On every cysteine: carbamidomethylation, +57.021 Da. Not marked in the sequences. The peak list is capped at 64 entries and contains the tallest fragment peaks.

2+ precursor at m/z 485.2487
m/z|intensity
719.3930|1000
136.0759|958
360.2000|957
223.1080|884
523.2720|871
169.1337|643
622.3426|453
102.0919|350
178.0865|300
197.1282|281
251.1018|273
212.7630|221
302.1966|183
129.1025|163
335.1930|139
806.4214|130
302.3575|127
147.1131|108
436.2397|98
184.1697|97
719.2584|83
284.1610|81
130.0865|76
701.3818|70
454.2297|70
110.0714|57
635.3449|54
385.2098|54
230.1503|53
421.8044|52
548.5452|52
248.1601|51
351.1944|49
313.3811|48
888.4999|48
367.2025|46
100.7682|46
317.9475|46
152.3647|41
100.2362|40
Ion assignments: y1-H2O (129.1025), y1-NH3 (130.0865), imm Y (136.0759), y1 (147.1131), int(PV-CO) (169.1337), int(PV) (197.1282), a2 (223.1080), y2-H2O (230.1503), y2 (248.1601), b2 (251.1018), int(SPV) (284.1610), y3 (335.1930), y7-H2O^2 (351.1944), y7^2 (360.2000), int(PVST) (385.2098), y4 (436.2397), y5 (523.2720), y6 (622.3426), y7-H2O (701.3818), y7 (719.3930), y8 (806.4214)
Candidate sequences:
* YSPVSTSTK (0.99)
Mods: none
Molecular formula: C42H68N10O16
Monoisotopic mass: 968.4815 Da
Precursor error: +1.4 ppm
Backbone bonds with an ion: 8 of 8
Protein: Large ribosomal subunit protein mL59 (MRPL25, P23369)
Order not shown by the fragments: none

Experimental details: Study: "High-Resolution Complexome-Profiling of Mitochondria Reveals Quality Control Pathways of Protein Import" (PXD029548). Sample origin: Saccharomyces cerevisiae. Sample conditions: material: isolated mitochondria; extract: digitonin-solubilised protein complexes, blue native gel slice; fraction: gel slice 113. Digestion of the proteins employed trypsin. The experiment used Orbitrap Exploris 480 as its mass spectrometer.